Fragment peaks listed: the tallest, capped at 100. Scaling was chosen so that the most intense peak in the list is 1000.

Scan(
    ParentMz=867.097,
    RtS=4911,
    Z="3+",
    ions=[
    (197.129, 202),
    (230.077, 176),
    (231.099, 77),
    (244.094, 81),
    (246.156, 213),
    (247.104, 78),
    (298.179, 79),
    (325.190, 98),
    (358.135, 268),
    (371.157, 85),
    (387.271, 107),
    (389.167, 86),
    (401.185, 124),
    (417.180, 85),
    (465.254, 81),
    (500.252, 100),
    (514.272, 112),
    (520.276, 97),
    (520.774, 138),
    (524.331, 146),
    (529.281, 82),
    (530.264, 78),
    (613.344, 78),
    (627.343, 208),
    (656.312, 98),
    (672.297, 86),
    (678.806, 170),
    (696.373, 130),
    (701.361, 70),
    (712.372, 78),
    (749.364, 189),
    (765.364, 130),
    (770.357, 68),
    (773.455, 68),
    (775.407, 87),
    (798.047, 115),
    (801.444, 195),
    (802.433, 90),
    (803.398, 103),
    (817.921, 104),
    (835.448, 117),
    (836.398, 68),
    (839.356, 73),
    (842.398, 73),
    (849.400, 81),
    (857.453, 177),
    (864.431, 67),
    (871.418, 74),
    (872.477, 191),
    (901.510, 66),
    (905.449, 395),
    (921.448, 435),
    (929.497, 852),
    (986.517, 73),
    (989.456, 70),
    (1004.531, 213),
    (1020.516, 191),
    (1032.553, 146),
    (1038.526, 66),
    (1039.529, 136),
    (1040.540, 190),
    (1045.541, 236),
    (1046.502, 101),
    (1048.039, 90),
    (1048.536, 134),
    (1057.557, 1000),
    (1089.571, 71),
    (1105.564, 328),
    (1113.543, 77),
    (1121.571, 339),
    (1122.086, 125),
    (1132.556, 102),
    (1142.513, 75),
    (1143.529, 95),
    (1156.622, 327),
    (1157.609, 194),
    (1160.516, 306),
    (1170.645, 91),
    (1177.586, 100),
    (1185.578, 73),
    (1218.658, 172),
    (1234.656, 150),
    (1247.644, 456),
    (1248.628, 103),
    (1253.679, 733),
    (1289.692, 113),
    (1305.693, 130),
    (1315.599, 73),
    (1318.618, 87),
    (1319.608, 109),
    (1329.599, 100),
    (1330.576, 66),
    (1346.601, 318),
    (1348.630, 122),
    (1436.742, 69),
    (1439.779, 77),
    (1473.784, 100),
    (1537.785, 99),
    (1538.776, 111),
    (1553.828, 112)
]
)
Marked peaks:
- y9, 1057.557
- y8, 929.497
- y11, 1253.679
- y19(2+), 1121.571
- y10, 1156.622
- b11, 1346.601
- b10, 1160.516
- b3, 358.135
- y11(2+), 627.343
- y6, 801.444
- y7, 872.477
- y9-NH3, 1040.540
- b2, 230.077
- y4, 524.331
- y9-NH3(2+), 520.774
- y18-NH3(2+), 1039.529
- y18(2+)+i, 1048.536
- y3, 387.271
- internal PVQ, 325.190
- y18(2+), 1048.039
- y9(2+), 529.281
- y8(2+), 465.254
- y12, 1439.779
- b10-H2O, 1142.513
Candidate: NDQFGLSHFNWPVQGANYHVLR
Assignment confidence: 0.99
Calculated monoisotopic mass: 2598.2516 Da | Share of listed intensity explained: 40% | Source protein: Uncharacterized protein C15orf61 (C15orf61, A6NNL5) | Location: 60-81 | Species: Homo sapiens | Observed mass: 2598.269 Da

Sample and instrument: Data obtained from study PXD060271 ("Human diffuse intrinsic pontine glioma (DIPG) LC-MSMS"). Organism(s): Homo sapiens. The study examines how H3.3K27M oncohistones drive CREB5/ID1 expression to sustain stem-like states in diffuse intrinsic pontine glioma (DIPG) cells, and how CREB5 works with the chromatin remodeler BRG1. This dataset is an anti-Flag immunoprecipitation mass spectrometry experiment in DIPG cells, comparing a Flag-tagged bait with an empty vector control. Sample details: material: cells; extract: anti-Flag immunoprecipitation. The digestion used trypsin. MS2 spectra: HCD, acquired on Q Exactive HF.